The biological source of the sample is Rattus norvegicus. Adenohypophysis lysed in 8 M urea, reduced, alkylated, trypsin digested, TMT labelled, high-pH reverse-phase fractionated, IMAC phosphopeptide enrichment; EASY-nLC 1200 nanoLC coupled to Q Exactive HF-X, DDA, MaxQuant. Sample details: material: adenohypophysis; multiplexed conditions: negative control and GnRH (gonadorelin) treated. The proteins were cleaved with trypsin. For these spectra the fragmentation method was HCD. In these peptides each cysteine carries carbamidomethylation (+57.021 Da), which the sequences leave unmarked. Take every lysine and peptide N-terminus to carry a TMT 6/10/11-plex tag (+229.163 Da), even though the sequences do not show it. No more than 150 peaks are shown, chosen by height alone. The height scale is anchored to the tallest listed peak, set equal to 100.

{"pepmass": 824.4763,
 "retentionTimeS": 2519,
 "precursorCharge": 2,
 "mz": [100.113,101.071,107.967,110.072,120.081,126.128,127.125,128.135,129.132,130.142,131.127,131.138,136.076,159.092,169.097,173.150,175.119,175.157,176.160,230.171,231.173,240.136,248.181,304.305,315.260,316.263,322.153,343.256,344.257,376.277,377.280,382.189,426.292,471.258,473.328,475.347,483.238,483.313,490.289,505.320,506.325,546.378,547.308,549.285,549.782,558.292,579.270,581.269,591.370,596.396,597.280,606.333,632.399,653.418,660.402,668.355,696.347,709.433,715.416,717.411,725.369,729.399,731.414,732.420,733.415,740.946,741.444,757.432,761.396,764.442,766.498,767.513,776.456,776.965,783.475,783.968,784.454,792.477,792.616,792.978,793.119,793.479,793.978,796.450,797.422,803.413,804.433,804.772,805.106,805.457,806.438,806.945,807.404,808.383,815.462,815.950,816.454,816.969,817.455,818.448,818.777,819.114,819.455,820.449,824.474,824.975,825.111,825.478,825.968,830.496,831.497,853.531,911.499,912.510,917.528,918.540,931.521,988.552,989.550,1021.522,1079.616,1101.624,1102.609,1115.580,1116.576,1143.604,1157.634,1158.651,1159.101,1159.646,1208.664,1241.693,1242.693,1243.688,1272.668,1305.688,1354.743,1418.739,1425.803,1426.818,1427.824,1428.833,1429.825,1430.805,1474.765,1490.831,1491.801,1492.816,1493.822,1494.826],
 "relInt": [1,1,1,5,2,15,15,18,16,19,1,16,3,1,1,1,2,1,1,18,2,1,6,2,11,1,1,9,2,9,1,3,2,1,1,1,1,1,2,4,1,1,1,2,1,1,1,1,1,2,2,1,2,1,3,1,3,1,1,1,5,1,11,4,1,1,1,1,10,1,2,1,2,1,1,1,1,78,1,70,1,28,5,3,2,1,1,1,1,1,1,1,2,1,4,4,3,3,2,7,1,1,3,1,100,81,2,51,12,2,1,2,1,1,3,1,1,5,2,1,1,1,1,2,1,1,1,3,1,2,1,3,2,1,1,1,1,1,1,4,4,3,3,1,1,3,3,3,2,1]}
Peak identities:
* 126.128 = reporter ion
* 127.125 = reporter ion
* 128.135 = reporter ion
* 129.132 = reporter ion
* 130.142 = reporter ion
* 131.138 = reporter ion
* 230.171 = cleaved tag
* 231.173 = cleaved tag isotope
* 315.260 = a1
* 316.263 = a1 isotope
* 343.256 = b1
* 344.257 = b1 isotope
* 376.277 = y1
* 377.280 = y1 isotope
* 426.292 = b2-CH4SO
* 483.313 = b3-CH4SO
* 490.289 = b2
* 505.320 = y2
* 506.325 = y2 isotope
* 547.308 = b3
* 596.396 = b4-CH4SO
* 632.399 = a4
* 653.418 = b5-CH4SO
* 660.402 = b4
* 717.411 = b5
* 731.414 = y4
* 732.420 = y4 isotope
* 766.498 = b6-CH4SO
* 792.477 = parent-CH4SO(2+)
* 792.978 = parent-CH4SO(2+) isotope
* 793.479 = parent-CH4SO(2+) 2nd isotope
* 793.978 = parent-CH4SO(2+) 3rd isotope
* 815.462 = parent-H2O(2+)
* 815.950 = parent-NH3(2+)
* 816.454 = parent-NH3(2+) isotope
* 818.448 = y5
* 819.455 = y5 isotope
* 824.474 = parent(2+)
* 824.975 = parent(2+) isotope
* 825.478 = parent(2+) 2nd isotope
* 830.496 = b6
* 831.497 = b6 isotope
* 853.531 = b7-CH4SO
* 917.528 = b7
* 931.521 = y6
* 988.552 = y7
* 989.550 = y7 isotope
* 1101.624 = y8
* 1143.604 = b9
* 1158.651 = y9
* 1159.646 = y9 isotope
* 1208.664 = b10-CH4SO
* 1241.693 = y10-CH4SO
* 1242.693 = y10-CH4SO isotope
* 1243.688 = y10-CH4SO 2nd isotope
* 1272.668 = b10
* 1305.688 = y10
Candidate sequences: {"IM[Oxidation]GLGLSPEEK": "99%"}
Modified residues: oxidation on M2
Monoisotopic mass: 1646.9319 Da
Intensity explained: 80%
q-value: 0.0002
Protein: Apoptosis-inducing factor 1, mitochondrial (Aifm1, Q9JM53)
Protein positions: 98-108
Species: Rattus norvegicus
Observed mass: 1646.938 Da
Residues the ladder does not order: P8-E9